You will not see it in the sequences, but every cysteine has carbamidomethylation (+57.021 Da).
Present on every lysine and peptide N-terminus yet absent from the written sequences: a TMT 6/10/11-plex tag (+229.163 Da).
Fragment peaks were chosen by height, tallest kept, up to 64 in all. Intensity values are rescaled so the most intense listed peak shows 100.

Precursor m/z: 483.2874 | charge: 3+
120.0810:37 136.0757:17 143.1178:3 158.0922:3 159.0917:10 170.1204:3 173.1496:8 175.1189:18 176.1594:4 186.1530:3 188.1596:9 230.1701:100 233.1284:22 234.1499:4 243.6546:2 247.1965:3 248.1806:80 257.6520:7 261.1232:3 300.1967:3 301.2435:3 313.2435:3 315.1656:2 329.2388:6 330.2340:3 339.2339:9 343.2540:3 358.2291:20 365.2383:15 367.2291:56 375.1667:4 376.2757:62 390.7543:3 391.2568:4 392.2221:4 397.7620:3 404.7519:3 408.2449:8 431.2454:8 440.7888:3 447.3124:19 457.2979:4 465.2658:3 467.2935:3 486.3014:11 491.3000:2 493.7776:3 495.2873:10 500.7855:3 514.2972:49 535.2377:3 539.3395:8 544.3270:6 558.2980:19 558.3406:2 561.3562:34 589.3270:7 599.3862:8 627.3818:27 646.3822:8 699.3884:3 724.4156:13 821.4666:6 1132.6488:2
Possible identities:
1. HFIPYNAK, probability 99%
Modified residues: only the fixed ones
Formula: C64[13C]8H108N14[15N]2O15
Share of listed intensity explained: 60%
Species: Homo sapiens
Precursor neutral mass: 1446.840 Da
Residues whose order the peaks leave open: none
Fragment matches:
230.1701 tag ion
376.2757 y1
367.2291 b1
514.2972 b2
120.0810 imm F
561.3562 y3
627.3818 b3
233.1284 int. PY-CO
447.3124 y2
136.0757 imm Y
724.4156 y4
486.3014 a2
339.2339 a1
599.3862 a3
257.6520 b2²⁺
544.3270 y3-NH3
821.4666 y5
375.1667 int. PYN
261.1232 int. PY

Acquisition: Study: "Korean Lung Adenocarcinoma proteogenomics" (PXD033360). Material from Homo sapiens was analysed. Peptides were generated by digestion with trypsin. Tandem mass spectra were obtained on Q Exactive by means of HCD fragmentation.